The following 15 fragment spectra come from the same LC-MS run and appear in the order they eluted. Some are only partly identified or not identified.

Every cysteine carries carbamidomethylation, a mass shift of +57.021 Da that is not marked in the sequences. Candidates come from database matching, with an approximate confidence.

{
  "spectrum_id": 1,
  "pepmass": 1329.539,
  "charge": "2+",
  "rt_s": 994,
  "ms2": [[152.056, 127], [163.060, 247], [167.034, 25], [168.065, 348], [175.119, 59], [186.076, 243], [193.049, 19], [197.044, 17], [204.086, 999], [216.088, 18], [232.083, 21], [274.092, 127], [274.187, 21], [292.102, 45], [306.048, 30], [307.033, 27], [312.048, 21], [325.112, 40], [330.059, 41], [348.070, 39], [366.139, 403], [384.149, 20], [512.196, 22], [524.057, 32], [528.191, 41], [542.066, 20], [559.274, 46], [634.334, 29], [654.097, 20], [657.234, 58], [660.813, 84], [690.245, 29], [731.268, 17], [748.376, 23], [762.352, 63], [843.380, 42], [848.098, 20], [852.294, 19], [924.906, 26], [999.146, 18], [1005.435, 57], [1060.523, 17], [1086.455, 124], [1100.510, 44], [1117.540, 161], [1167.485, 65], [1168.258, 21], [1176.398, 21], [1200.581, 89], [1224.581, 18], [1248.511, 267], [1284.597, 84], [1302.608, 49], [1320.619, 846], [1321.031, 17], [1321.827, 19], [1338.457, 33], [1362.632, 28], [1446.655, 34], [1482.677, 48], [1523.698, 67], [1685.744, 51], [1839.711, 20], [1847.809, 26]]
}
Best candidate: GPTNNTCVVR plus an N-glycan near 1541 Da; its composition is open (prob. 90%)
What each peak is: HexNAc-2H2O oxonium at 168.065; y1 at 175.119; HexNAc-H2O oxonium at 186.076; HexNAc oxonium at 204.086; y2 at 274.187; HexHexNAc oxonium at 366.139; Hex2HexNAc oxonium at 528.191; Y0^2 at 559.274; y5 at 634.334; Y1^2 at 660.813; y6 at 748.376; Y2^2 at 762.352; Y3^2 at 843.380; Y5^2 at 1005.435; y9 at 1060.523; Y0 at 1117.540; Y1 at 1320.619; Y2 at 1523.698; Y3 at 1685.744; Y4 at 1847.809

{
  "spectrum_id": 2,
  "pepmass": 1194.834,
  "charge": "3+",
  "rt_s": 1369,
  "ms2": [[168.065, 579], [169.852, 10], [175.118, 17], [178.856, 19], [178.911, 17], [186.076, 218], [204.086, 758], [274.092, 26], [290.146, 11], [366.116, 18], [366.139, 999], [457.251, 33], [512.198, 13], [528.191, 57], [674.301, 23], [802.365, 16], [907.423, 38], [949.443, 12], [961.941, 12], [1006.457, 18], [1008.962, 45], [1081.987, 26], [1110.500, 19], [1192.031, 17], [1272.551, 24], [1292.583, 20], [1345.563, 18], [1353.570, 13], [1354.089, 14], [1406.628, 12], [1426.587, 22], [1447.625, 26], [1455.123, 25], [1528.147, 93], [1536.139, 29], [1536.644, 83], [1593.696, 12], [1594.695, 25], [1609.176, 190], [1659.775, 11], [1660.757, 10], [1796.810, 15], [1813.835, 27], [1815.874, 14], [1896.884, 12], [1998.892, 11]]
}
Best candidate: GPPGVN[+1768.6395]GTQGFQGCPGQR (prob. 90%)
PTMs: an N-glycan of composition HexNAc4Hex5Fuc1 on N6 | Monoisotopic mass: 3581.4721 Da | Share of listed intensity explained: 80%
What each peak is: HexNAc-2H2O oxonium at 168.065; y1 at 175.118; HexNAc-H2O oxonium at 186.076; HexNAc oxonium at 204.086; HexHexNAc oxonium at 366.139; y4 at 457.251; HexHexNAcFuc oxonium at 512.198; Hex2HexNAc oxonium at 528.191; y6 at 674.301; y7 at 802.365; Y0^2 at 907.423; y8 at 949.443; y9 at 1006.457; Y1^2 at 1008.962; Y1+Fuc^2 at 1081.987; Y2^2 at 1110.500; Y4^2 at 1272.551; y12 at 1292.583; Y5^2 at 1353.570; y13 at 1406.628; y16 at 1659.775; Y0 at 1813.835

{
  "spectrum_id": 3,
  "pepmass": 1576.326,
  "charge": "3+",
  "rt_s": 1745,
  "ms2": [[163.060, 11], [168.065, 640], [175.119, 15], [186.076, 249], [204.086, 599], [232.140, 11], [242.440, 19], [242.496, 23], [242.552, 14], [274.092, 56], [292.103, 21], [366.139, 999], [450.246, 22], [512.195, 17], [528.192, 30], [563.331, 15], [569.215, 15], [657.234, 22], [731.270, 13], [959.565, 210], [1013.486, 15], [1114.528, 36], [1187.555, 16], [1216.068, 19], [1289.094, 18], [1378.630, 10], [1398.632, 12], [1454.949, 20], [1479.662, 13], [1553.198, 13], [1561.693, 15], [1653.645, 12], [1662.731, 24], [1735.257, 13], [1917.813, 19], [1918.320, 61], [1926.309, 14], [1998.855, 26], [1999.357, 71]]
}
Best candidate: SSCGKENTSDPSLVIAFGR, glycosylated (about 2702 Da of glycan, composition uncertain) (prob. 90%)
What each peak is: HexNAc-2H2O oxonium at 168.065; y1 at 175.119; HexNAc-H2O oxonium at 186.076; HexNAc oxonium at 204.086; y2 at 232.140; HexHexNAc oxonium at 366.139; y4 at 450.246; HexHexNAcFuc oxonium at 512.195; Hex2HexNAc oxonium at 528.192; y5 at 563.331; y9 at 959.565; Y1^2 at 1114.528; Y1+Fuc^2 at 1187.555; Y2^2 at 1216.068; Y2+Fuc^2 at 1289.094

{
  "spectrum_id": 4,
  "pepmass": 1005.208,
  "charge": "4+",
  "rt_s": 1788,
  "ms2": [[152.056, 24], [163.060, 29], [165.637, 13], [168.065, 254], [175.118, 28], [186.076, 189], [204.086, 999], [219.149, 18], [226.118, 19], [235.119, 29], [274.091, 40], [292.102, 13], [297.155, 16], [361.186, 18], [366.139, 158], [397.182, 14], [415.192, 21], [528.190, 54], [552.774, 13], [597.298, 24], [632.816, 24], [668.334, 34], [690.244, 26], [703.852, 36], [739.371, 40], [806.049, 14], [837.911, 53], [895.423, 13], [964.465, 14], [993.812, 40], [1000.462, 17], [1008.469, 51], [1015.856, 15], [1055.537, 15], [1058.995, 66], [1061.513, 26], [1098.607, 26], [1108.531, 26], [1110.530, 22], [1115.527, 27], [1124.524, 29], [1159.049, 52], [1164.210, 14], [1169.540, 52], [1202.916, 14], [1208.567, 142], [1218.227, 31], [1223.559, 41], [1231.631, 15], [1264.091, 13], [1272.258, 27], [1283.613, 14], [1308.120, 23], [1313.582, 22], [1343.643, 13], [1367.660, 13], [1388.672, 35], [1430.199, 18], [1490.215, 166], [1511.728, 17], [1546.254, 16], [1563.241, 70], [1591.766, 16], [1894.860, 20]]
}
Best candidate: FVNVTVTPEDQCRPNNVCTGVLTR, glycosylated (about 1241 Da of glycan, composition uncertain) (prob. 90%)
What each peak is: HexNAc-2H2O oxonium at 168.065; y1 at 175.118; HexNAc-H2O oxonium at 186.076; HexNAc oxonium at 204.086; a2 at 219.149; b3 at 361.186; HexHexNAc oxonium at 366.139; Hex2HexNAc oxonium at 528.190; y14^2 at 837.911; y15^2 at 895.423; Y1^3 at 993.812; y17^2 at 1008.469; y18^2 at 1058.995; Y2^3 at 1061.513; y19^2 at 1108.531; Y3^3 at 1115.527; y20^2 at 1159.049; Y4^3 at 1169.540; Y5^3 at 1223.559; Y0^2 at 1388.672; Y1^2 at 1490.215; Y1+Fuc^2 at 1563.241; Y2^2 at 1591.766

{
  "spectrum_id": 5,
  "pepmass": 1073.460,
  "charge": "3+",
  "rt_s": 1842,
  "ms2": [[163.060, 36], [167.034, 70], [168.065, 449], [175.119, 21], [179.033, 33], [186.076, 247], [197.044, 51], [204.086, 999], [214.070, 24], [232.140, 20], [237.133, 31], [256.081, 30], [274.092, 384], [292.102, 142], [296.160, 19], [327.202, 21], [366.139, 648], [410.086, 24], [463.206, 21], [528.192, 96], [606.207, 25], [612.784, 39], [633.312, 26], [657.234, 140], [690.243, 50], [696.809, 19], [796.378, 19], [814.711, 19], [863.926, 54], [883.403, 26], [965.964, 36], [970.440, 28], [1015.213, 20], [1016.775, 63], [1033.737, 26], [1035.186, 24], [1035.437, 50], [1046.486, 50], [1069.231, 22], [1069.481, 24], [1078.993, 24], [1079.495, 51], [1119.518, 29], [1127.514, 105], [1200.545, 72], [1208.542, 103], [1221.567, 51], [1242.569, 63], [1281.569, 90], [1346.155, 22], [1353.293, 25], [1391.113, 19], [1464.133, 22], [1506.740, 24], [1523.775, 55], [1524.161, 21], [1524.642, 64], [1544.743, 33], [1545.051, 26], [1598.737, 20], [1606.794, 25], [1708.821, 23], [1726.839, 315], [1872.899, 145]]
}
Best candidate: LVNLN[+1694.6027]SSYGLCAGR (prob. 90%)
PTMs: an N-glycan of composition HexNAc3Hex4Fuc1NeuAc1 on N5 | Monoisotopic mass: 3217.3590 Da | Share of listed intensity explained: 73%
What each peak is: HexNAc-2H2O oxonium at 168.065; y1 at 175.119; HexNAc-H2O oxonium at 186.076; HexNAc oxonium at 204.086; y2 at 232.140; NeuAc-H2O oxonium at 274.092; NeuAc oxonium at 292.102; b3 at 327.202; HexHexNAc oxonium at 366.139; y4 at 463.206; Hex2HexNAc oxonium at 528.192; y6 at 633.312; HexHexNAcNeuAc oxonium at 657.234; y7 at 796.378; Y1^2 at 863.926; y8 at 883.403; y9 at 970.440; Y3^2 at 1046.486; Y4^2 at 1127.514; Y5^2 at 1208.542; Y1 at 1726.839; Y1+Fuc at 1872.899

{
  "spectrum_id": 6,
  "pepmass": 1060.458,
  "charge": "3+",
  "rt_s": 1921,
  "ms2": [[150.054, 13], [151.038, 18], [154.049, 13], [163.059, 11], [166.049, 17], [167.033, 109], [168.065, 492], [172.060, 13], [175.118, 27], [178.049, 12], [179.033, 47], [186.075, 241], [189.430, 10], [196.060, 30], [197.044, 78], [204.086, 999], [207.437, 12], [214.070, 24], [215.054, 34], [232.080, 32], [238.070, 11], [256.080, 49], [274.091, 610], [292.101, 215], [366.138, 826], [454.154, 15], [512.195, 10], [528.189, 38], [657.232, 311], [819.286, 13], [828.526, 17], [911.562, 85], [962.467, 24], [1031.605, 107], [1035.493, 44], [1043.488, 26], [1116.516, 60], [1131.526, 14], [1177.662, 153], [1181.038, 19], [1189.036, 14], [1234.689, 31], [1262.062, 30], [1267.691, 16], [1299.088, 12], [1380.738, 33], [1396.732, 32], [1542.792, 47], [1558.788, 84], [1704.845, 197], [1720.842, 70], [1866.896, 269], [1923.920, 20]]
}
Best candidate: no reliable match

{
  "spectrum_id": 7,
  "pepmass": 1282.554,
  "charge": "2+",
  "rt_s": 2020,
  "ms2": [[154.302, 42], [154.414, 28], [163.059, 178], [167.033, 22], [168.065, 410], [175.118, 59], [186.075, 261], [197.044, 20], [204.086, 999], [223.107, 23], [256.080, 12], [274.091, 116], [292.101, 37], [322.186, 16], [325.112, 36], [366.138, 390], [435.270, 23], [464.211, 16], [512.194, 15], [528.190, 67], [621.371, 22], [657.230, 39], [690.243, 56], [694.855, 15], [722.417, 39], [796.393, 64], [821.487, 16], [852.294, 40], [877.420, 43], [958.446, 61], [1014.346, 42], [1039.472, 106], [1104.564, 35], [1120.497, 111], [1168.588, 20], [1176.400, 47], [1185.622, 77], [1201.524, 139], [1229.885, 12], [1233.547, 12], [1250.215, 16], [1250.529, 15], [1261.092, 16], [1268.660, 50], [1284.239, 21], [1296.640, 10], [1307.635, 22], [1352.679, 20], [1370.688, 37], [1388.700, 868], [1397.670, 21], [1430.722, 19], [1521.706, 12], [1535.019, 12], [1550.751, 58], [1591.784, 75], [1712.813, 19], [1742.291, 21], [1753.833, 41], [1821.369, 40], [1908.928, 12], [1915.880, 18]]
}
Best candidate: SYNVTSVLFR plus an N-glycan near 1378 Da; its composition is open (prob. 90%)
What each peak is: HexNAc-2H2O oxonium at 168.065; y1 at 175.118; HexNAc-H2O oxonium at 186.075; HexNAc oxonium at 204.086; a2 at 223.107; y2 at 322.186; HexHexNAc oxonium at 366.138; y3 at 435.270; b4 at 464.211; Hex2HexNAc oxonium at 528.190; y5 at 621.371; Y1^2 at 694.855; y6 at 722.417; Y2^2 at 796.393; y7 at 821.487; Y3^2 at 877.420; Y4^2 at 958.446; Y5^2 at 1039.472; Y0 at 1185.622; Y1 at 1388.700; Y2 at 1591.784; Y3 at 1753.833; Y4 at 1915.880

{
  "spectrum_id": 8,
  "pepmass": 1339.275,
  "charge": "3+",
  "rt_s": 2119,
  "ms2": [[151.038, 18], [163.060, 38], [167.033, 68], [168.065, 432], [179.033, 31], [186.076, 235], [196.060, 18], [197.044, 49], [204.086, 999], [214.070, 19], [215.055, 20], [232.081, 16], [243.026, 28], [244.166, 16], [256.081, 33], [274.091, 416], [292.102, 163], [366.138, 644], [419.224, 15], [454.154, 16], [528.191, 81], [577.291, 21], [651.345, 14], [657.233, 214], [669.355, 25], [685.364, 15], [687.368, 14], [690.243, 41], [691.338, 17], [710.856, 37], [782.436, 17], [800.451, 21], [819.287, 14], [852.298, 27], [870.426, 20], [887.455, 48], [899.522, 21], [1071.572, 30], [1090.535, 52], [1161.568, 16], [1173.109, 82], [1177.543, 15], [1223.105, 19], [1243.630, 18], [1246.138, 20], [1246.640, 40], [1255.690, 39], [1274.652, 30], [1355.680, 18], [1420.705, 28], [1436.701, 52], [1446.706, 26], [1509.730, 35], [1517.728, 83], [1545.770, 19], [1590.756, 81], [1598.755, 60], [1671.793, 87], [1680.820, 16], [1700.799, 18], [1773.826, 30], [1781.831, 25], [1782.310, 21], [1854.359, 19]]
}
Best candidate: SLTQGSLIVGDLAPVNGTSQGK carrying about 1874 Da of N-glycan of unsettled composition (prob. 90%)
What each peak is: HexNAc-2H2O oxonium at 168.065; HexNAc-H2O oxonium at 186.076; HexNAc oxonium at 204.086; HexHexNAc oxonium at 366.138; y4 at 419.224; Hex2HexNAc oxonium at 528.191; y6 at 577.291; b7-H2O at 669.355; b7 at 687.368; y7 at 691.338; b8-H2O at 782.436; b8 at 800.451; y9-NH3 at 870.426; y9 at 887.455; b9 at 899.522; b11 at 1071.572; Y1^2 at 1173.109; y13 at 1243.630; Y1+Fuc^2 at 1246.138; Y1+Fuc^2 isotope at 1246.640; b13 at 1255.690; Y2^2 at 1274.652; Y3^2 at 1355.680; Y4^2 at 1436.701; Y5^2 at 1517.728

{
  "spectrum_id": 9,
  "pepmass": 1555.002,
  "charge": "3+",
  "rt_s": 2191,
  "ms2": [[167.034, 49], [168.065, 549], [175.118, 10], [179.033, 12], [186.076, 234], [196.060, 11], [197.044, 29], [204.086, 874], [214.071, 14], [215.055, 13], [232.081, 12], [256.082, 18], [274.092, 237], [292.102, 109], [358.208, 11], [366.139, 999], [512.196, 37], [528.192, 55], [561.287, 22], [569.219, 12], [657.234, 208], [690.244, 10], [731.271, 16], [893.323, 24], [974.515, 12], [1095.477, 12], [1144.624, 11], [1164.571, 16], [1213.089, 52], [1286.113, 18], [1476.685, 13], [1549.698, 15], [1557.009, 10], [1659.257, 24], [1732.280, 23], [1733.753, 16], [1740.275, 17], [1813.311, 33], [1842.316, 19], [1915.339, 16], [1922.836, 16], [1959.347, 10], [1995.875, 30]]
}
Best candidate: none found

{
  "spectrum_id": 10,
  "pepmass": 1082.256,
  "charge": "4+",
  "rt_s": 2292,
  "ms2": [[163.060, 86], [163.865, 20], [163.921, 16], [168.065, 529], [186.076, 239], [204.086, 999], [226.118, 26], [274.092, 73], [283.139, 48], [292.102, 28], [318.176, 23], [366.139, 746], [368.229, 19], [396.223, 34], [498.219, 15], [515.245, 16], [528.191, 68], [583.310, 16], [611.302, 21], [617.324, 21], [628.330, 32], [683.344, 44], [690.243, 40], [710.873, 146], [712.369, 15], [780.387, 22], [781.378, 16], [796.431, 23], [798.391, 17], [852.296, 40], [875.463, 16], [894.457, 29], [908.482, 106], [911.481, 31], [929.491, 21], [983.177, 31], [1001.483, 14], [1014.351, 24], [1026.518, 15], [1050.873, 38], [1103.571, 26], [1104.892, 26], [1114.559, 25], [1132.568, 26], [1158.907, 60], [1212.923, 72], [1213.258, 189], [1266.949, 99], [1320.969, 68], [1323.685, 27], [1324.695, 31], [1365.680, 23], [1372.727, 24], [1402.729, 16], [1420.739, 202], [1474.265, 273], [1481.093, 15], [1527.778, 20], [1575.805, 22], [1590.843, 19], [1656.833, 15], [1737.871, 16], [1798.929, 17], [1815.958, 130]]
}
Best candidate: IADTNITSIPQGLPPSLTELHLDGNK carrying about 1582 Da of N-glycan of unsettled composition (prob. 90%)
What each peak is: HexNAc-2H2O oxonium at 168.065; HexNAc-H2O oxonium at 186.076; HexNAc oxonium at 204.086; int(PQ) at 226.118; int(PQG) at 283.139; y3 at 318.176; HexHexNAc oxonium at 366.139; int(IPQG) at 396.223; b5-NH3 at 498.219; b5 at 515.245; Hex2HexNAc oxonium at 528.191; b6-NH3 at 611.302; b6 at 628.330; y6 at 683.344; y13^2 at 710.873; y7 at 796.431; b8-H2O at 798.391; y17^2 at 908.482; b9-H2O at 911.481; b9 at 929.491; Y1^3 at 983.177; y9 at 1026.518; Y2^3 at 1050.873; Y3^3 at 1104.892; Y4^3 at 1158.907; Y5^3 at 1212.923; Y5^3 isotope at 1213.258; y12 at 1323.685; b13 at 1324.695; Y0^2 at 1372.727; y13-H2O at 1402.729; y13 at 1420.739; Y1^2 at 1474.265; Y2^2 at 1575.805; y15 at 1590.843; Y3^2 at 1656.833; y17-NH3 at 1798.929; y17 at 1815.958

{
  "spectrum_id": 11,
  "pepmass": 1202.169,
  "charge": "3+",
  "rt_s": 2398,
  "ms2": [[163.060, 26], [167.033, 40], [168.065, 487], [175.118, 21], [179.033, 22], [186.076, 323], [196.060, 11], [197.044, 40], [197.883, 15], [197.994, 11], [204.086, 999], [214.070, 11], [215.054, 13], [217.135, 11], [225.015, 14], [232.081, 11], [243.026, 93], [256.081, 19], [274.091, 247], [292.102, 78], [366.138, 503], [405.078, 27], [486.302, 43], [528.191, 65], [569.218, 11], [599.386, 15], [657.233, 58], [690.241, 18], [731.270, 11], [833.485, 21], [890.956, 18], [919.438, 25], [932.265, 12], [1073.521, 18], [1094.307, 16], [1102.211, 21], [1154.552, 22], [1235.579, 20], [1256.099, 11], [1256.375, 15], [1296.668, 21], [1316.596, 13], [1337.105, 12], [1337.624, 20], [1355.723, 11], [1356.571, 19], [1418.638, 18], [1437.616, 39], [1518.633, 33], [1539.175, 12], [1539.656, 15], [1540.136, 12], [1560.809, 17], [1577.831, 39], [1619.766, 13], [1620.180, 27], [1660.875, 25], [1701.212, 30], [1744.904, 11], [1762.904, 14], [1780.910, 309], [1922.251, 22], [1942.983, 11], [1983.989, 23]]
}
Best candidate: MIENGSLSFLPTLR carrying about 2027 Da of N-glycan of unsettled composition (prob. 90%)
What each peak is: HexNAc-2H2O oxonium at 168.065; y1 at 175.118; HexNAc-H2O oxonium at 186.076; HexNAc oxonium at 204.086; a2 at 217.135; HexHexNAc oxonium at 366.138; y4 at 486.302; Hex2HexNAc oxonium at 528.191; y5 at 599.386; y7 at 833.485; Y1^2 at 890.956; Y3^2 at 1073.521; Y4^2 at 1154.552; Y5^2 at 1235.579; Y0 at 1577.831; Y1 at 1780.910; Y2 at 1983.989

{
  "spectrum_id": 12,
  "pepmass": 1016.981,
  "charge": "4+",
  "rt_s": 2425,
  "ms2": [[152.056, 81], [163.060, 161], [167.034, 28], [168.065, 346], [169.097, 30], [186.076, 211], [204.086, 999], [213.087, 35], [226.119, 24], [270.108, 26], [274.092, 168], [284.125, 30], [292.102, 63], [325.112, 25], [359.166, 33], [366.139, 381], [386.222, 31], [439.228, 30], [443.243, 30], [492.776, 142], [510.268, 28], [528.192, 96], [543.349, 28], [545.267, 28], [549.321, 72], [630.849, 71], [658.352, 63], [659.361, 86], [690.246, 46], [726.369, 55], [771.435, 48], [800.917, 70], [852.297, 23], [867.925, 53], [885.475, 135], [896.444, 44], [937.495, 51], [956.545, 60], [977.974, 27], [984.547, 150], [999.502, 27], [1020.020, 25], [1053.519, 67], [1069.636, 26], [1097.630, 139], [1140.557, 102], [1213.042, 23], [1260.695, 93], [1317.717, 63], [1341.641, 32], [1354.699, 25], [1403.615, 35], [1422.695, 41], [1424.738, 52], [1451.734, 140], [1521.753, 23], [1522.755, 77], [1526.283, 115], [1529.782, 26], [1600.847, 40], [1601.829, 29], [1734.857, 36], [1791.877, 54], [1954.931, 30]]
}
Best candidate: RSDSVILNVLYGPDAPTISPLNTSYR plus an N-glycan near 1216 Da; its composition is open (prob. 90%)
What each peak is: HexNAc-2H2O oxonium at 168.065; int(AP) at 169.097; HexNAc-H2O oxonium at 186.076; HexNAc oxonium at 204.086; int(PD) at 213.087; int(GPD) at 270.108; int(PDA) at 284.125; b3 at 359.166; HexHexNAc oxonium at 366.139; b7^2 at 386.222; b8^2 at 443.243; b9^2 at 492.776; Hex2HexNAc oxonium at 528.192; b5 at 545.267; b10^2 at 549.321; b11^2 at 630.849; b6 at 658.352; b12^2 at 659.361; b7 at 771.435; b15^2 at 800.917; y16-NH3^2 at 867.925; b8 at 885.475; a9 at 956.545; b9 at 984.547; a10 at 1069.636; b10 at 1097.630; b11 at 1260.695; b12 at 1317.717; Y0^2 at 1424.738; Y1^2 at 1526.283; b14 at 1529.782

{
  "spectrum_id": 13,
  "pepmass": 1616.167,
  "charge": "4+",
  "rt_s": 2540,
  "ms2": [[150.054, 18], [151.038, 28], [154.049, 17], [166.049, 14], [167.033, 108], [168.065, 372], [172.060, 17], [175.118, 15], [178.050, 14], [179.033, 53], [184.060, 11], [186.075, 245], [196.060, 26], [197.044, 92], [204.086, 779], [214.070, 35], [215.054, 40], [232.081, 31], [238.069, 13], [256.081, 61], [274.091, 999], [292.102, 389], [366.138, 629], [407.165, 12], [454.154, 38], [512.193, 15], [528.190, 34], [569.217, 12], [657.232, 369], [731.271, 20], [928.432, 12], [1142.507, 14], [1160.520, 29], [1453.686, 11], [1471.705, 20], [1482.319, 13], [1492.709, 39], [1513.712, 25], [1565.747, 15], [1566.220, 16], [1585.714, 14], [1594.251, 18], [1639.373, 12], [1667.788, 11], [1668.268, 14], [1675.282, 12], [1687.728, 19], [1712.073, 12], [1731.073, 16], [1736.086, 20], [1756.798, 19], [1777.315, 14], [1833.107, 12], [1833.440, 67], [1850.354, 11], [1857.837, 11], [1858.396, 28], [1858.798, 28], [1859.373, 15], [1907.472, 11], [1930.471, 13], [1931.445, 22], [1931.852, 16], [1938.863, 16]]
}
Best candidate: none found

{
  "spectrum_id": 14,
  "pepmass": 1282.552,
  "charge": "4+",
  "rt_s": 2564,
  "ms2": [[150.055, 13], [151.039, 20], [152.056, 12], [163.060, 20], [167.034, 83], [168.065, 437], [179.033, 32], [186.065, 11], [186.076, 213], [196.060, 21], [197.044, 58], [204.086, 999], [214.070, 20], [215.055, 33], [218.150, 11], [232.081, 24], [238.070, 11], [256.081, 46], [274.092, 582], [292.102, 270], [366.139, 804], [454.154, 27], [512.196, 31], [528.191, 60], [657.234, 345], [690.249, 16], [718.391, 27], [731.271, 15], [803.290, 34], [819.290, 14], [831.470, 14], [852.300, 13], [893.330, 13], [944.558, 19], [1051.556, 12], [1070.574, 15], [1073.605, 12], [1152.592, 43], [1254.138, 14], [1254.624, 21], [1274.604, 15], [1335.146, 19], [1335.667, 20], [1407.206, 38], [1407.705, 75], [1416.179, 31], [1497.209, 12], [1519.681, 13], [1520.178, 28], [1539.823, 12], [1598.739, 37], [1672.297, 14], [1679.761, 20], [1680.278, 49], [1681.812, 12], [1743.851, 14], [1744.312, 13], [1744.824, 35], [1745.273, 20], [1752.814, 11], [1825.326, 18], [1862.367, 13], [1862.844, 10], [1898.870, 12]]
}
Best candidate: VLSNNSDANLELINTWVAK carrying about 3026 Da of N-glycan of unsettled composition (prob. 90%)
What each peak is: HexNAc-2H2O oxonium at 168.065; HexNAc-H2O oxonium at 186.076; HexNAc oxonium at 204.086; y2 at 218.150; HexHexNAc oxonium at 366.139; HexHexNAcFuc oxonium at 512.196; Hex2HexNAc oxonium at 528.191; y6 at 718.391; y7 at 831.470; y8 at 944.558; y9 at 1073.605; Y1^2 at 1152.592; Y2^2 at 1254.138; Y3^2 at 1335.146; Y4^2 at 1416.179; Y5^2 at 1497.209

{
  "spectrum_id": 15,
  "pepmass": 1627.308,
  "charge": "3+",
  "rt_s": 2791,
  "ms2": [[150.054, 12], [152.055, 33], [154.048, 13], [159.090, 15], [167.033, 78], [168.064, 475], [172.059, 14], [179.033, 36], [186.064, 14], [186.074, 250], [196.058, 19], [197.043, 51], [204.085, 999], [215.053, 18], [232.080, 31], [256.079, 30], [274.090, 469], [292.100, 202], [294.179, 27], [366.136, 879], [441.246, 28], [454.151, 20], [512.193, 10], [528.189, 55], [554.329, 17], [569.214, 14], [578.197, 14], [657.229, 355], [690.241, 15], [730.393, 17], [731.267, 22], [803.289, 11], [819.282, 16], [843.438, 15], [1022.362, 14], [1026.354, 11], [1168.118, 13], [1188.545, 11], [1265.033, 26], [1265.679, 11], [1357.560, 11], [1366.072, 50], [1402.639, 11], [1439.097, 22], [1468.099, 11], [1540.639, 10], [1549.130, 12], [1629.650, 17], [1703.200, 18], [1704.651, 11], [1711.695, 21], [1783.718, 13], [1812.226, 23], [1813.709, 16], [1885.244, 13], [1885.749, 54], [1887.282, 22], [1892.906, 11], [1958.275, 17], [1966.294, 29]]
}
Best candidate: CSDGWSFDATTLDDN[+2350.8304]GTMLFFK isolated at M+1 (prob. 90%)
PTMs: an N-glycan of composition HexNAc4Hex5Fuc1NeuAc2 on N15 | Monoisotopic mass: 4877.8975 Da | Share of listed intensity explained: 82%
What each peak is: immonium W at 159.090; HexNAc-2H2O oxonium at 168.064; HexNAc-H2O oxonium at 186.074; HexNAc oxonium at 204.085; NeuAc-H2O oxonium at 274.090; NeuAc oxonium at 292.100; y2 at 294.179; HexHexNAc oxonium at 366.136; y3 at 441.246; HexHexNAcFuc oxonium at 512.193; Hex2HexNAc oxonium at 528.189; y4 at 554.329; HexHexNAcNeuAc oxonium at 657.229; y7 at 843.438; b9 at 1026.354; Y1^2 at 1366.072; Y1+Fuc^2 at 1439.097; Y2+Fuc^2 at 1540.639; Y4^2 at 1629.650

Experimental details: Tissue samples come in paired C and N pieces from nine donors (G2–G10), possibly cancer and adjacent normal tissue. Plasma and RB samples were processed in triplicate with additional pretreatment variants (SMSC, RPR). Digestion: trypsin. The technique used to fragment the peptides was HCD.